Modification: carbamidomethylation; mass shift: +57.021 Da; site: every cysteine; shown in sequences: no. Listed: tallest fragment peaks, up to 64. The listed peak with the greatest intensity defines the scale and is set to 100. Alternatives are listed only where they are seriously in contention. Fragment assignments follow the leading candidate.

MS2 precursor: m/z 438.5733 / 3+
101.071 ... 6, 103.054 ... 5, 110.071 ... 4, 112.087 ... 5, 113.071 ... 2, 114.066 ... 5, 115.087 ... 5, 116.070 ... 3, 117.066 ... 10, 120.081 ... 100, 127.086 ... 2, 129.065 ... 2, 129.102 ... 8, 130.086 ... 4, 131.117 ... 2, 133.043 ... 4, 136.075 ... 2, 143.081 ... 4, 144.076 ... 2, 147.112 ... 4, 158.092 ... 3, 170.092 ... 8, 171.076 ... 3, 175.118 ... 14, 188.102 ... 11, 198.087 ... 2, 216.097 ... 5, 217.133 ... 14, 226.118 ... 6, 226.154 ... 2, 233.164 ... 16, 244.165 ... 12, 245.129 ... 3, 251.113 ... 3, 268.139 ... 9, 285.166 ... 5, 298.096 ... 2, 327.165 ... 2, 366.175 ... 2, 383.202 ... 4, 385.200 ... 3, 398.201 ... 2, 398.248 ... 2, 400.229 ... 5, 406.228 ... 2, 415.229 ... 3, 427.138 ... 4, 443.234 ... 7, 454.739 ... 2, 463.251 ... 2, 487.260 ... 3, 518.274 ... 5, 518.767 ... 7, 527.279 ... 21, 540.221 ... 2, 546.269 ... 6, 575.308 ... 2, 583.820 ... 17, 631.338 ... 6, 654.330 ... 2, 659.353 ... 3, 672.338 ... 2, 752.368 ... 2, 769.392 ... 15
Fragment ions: y1+ +R (175.118) | y3+ +PQ (400.229) | y4+ +S (487.260) | y6+ +GQ (672.338) | y7+ +P (769.392) | y7++ (385.200) | y8++ +R (463.251) | y9++ +Q (527.279) | y10++ +L (583.820) | y1-NH3+ (158.092) | y2-H2O+ (285.166) | y3-NH3+ (383.202) | y6-H2O+ (654.330) | y7-NH3+ (752.368) | y8-NH3++ (454.739) | y9-H2O++ (518.274) | y9-NH3++ (518.767) | y10-NH3++ (575.308) | a2+ (233.164) | internal QS-CO (188.102) | internal QS-H2O (198.087) | internal QS (216.097) | internal PQ (226.118) | internal LQR (398.248) | imm(Q) (101.071) | imm(R-NH3) (112.087) | imm(F) (120.081)
What it could be: {"FLQRPGQSPQR": 0.99}
Theoretical neutral mass: 1312.7000 Da
Error: -1.5 ppm
Intensity explained: 62%
Backbone bonds with an ion: 8 of 10
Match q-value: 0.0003
Measured neutral mass: 1312.698 Da
Specificity: one end was not made by the enzyme
Residues whose order the peaks leave open: G6-Q7, P9-Q10

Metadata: The specimen is from Rattus norvegicus. Proteolytic enzyme: trypsin.